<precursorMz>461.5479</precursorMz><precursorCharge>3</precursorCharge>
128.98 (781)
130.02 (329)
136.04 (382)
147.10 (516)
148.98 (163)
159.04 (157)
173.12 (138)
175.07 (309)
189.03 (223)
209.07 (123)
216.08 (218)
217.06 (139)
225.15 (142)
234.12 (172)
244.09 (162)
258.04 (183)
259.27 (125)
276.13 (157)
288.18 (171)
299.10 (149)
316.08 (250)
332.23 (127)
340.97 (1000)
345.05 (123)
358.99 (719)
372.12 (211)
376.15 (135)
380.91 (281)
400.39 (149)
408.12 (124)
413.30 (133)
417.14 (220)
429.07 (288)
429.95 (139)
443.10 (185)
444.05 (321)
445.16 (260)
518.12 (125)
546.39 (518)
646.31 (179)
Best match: not identified

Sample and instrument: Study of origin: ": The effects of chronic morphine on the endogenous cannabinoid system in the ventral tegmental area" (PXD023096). Organism: Rattus norvegicus. Recorded for this sample: strain: Sprague Dawley; material: ventral tegmental area tissue; extract: RIPA lysate, SDS-PAGE in-gel trypsin digest. Instrument: Orbitrap Fusion Lumos. Fragment tolerance: 0.5 m/z.